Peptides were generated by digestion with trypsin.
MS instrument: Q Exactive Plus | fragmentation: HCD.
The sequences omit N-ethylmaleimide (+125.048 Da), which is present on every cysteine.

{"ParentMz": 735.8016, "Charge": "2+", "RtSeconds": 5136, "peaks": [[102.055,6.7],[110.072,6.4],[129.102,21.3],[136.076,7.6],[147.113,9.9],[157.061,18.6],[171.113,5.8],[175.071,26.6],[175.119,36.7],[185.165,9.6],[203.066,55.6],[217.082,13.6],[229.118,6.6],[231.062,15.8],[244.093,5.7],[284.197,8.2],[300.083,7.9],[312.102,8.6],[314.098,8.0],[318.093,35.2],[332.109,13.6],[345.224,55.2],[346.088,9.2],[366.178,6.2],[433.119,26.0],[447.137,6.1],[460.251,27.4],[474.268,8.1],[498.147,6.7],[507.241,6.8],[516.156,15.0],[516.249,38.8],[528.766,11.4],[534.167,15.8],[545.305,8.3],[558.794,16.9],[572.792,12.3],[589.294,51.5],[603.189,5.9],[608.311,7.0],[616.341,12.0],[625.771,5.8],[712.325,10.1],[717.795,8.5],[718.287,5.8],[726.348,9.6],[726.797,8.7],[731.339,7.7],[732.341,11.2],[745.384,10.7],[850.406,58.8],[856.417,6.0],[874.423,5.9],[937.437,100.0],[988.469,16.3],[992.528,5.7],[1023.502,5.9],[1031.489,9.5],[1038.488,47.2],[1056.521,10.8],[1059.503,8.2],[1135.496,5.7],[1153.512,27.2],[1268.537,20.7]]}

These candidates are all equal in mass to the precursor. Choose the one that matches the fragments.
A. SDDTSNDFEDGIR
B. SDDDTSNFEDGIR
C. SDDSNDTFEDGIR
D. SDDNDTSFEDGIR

Best fit: B

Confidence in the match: 99%
Fragment assignments: 937.44 y8+ | 850.41 y7+ | 203.07 b2+ | 345.22 y3+ | 589.29 y5+ | 1038.49 y9+ | 175.12 y1+ | 318.09 b3+ | 460.25 y4+ | 1153.51 y10+ | 175.07 a2+ | 433.12 b4+ | 1268.54 y11+ | 534.17 b5+ | 231.06 internal DD | 516.16 b5-H2O+ | 332.11 internal DDT | 217.08 internal DT | 346.09 internal DDD | 726.80 precursor-H2O++ | 314.10 internal DDT-H2O | 300.08 b3-H2O+ | 102.06 immonium E | 447.14 internal DDDT | 603.19 b6-H2O+ | 625.77 y11-H2O++ | 171.11 internal GI | 1135.50 y10-H2O+